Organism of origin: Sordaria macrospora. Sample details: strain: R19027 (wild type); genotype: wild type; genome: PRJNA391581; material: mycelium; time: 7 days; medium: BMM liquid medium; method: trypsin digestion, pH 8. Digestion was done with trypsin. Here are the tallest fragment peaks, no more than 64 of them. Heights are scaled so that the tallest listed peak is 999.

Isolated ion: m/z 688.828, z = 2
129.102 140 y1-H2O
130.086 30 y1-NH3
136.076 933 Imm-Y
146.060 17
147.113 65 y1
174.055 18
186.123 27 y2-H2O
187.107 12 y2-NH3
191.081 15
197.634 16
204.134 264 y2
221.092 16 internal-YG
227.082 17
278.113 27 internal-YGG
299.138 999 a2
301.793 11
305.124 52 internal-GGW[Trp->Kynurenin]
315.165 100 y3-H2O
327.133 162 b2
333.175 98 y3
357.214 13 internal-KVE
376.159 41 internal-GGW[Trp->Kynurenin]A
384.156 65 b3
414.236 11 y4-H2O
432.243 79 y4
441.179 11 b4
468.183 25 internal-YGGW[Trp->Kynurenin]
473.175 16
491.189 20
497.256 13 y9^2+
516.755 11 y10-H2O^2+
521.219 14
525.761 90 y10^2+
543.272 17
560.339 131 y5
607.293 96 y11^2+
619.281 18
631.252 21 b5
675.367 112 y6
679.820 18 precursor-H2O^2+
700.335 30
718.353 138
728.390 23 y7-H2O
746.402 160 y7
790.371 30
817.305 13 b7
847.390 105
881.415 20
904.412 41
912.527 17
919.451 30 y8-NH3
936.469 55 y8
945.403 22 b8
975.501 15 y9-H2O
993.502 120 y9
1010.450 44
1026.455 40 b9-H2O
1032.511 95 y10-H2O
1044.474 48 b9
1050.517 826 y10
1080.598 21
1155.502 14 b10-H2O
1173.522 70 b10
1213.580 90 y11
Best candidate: YYGGW[Trp->Kynurenin]ADKVEGK, 90%
Modified residues: oxidation to kynurenine on W5
Molecular formula: C63H89N15O20
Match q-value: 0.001
Taxon: Sordaria macrospora
Neutral mass: 1375.641 Da